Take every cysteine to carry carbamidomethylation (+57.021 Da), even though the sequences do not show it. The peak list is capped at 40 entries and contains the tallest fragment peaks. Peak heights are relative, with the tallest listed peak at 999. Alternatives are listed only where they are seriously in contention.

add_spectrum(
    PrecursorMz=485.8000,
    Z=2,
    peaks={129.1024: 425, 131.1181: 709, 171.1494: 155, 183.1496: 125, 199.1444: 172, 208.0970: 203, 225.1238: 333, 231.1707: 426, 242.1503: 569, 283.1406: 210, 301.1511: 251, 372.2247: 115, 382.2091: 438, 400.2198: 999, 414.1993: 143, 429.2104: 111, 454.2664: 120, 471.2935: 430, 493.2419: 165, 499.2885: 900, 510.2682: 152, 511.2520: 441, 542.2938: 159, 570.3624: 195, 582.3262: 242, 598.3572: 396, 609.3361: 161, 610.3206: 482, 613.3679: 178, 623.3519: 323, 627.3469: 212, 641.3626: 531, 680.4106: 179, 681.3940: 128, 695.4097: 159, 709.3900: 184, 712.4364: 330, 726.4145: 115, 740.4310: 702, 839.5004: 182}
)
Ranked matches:
1. LQGDKVVVL: 99%
Calculated monoisotopic mass: 969.5859 Da
Explained intensity: 42%
Protein's organism: Caenorhabditis elegans
Order not shown by the fragments: L1-Q2, G3-D4
Fragment assignments: 225.12 (b2-NH3); 231.17 (y2); 242.15 (b2); 301.15 (internal GDK); 400.22 (internal GDKV); 414.20 (b4); 429.21 (internal QGDK); 542.29 (b5); 613.37 (a6); 623.35 (b6-H2O); 641.36 (b6); 712.44 (a7); 740.43 (b7); 839.50 (b8)

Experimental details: Source species: Caenorhabditis elegans. Recorded for this sample: strain: syp-4::ha(ie29); gfp::cosa-1(meIs8); genotype: HA-tagged SYP-4, GFP-tagged COSA-1; material: meiotic nuclei from germline; time: young adult (48 hours after L1); medium: peptone-enriched nematode growth medium with E. coli OP50; treatment: bait: anti-HA antibody (SYP-4::HA); extract: anti-HA immunoprecipitation, in-gel digestion. Proteins were subjected to digestion with chymotrypsin.